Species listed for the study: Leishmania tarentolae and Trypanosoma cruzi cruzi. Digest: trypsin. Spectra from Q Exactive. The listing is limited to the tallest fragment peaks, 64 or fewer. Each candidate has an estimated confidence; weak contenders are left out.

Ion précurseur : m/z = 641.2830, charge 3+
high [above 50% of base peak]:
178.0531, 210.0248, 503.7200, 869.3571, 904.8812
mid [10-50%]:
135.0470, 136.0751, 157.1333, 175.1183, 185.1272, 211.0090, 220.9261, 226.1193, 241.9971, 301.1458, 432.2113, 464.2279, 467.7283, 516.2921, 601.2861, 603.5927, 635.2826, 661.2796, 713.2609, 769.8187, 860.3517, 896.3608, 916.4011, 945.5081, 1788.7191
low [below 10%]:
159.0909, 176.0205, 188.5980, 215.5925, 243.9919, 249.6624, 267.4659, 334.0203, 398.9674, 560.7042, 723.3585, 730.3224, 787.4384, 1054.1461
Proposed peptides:
#1 IAAQLPQMDWEHMSAR with a calcium ion in place of two protons (+37.947 Da) (unlocalised)	highly likely
Source protein: Uncharacterized protein (C3747_19g297, A0A2V2XA37)
Location: 69-84
Assigned peaks:
y1+ +R	175.1183
y4+ +MSA	464.2279
y5+ +H	601.2861
y5++	301.1458
y6+ +E	730.3224
y7+ +W	916.4011
y11++	713.2609
y12++ +L	769.8187
y14++ +AQ	869.3571
y15++ +A	904.8812
b2+ +IA	185.1272
y14-H2O++	860.3517
y15-NH3++	896.3608
a2+	157.1333
precursor-H2O+++	635.2826
int(PQ)	226.1193
imm(W)	159.0909